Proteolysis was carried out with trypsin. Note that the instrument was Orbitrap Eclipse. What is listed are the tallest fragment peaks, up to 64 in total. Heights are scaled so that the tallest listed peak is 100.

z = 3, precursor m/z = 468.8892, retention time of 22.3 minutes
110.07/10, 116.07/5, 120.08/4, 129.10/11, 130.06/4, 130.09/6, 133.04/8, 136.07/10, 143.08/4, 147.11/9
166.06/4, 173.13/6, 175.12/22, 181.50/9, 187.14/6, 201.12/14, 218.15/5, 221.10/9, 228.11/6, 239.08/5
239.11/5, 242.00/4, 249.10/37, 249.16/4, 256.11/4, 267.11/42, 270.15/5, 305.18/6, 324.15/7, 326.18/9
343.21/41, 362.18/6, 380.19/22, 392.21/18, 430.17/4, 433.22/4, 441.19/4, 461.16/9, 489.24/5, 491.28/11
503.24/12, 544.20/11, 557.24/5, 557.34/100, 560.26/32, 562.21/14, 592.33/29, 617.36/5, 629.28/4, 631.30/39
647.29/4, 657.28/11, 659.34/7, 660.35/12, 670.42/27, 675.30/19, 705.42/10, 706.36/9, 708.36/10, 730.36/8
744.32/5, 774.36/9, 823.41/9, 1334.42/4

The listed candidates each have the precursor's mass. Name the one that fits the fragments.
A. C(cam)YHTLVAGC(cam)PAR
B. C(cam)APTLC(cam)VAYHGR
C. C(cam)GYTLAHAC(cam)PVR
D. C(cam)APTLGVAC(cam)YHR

A.

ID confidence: 99%
Identified fragments: 175.12 = y1; 343.21 = y3; 503.24 = y4; 560.26 = y5; 631.30 = y6; 730.36 = y7; 461.16 = b3; 562.21 = b4; 675.30 = b5; 774.36 = b6; 326.18 = y3-NH3; 544.20 = b4-H2O; 657.28 = b5-H2O; 133.04 = a1; 647.29 = a5; 110.07 = H immonium; 136.07 = Y immonium